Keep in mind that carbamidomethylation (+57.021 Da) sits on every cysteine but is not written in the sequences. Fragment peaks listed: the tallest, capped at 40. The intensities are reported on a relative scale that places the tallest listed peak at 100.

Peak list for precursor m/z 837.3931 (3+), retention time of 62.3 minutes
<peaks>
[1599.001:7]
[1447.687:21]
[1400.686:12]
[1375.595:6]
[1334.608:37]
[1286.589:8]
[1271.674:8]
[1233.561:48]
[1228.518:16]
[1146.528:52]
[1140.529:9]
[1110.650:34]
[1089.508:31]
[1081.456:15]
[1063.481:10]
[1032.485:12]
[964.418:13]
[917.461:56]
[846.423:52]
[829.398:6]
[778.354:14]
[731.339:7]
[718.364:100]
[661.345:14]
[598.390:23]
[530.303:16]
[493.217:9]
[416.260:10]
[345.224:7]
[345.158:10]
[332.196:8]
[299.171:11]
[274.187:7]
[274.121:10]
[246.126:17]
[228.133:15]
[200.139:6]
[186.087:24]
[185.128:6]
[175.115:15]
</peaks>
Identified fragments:
* 274.187 = y2
* 345.224 = y3
* 416.260 = y4
* 530.303 = y5
* 661.345 = y6
* 718.364 = y7
* 846.423 = y8
* 917.461 = y9
* 1032.485 = y10
* 1089.508 = y11
* 1146.528 = y12
* 1233.561 = y13
* 1334.608 = y14
* 1447.687 = y15
* 186.087 = b2
* 964.418 = b9
* 1063.481 = b10
* 829.398 = y8-17
* 185.128 = int IA
* 246.126 = int CI-28
* 274.121 = int CI
* 345.158 = int CIA
Hits:
#1 GQFTGECIAVLTSGGDAQGMNAAVR, almost certain
PTMs: only the fixed ones; Elemental formula: C103H168N32O37S2; Mass error: -4.6 ppm; Intensity explained: 72%; Bonds covered: 16 of 24; Observed mass: 2509.157 Da; Residues whose order the peaks leave open: G1-Q2, F3-A9, V24-R25

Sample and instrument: Taxon: Schistosoma mansoni. Digestion of the proteins employed trypsin. Mass spectrometer used: Q Exactive HF.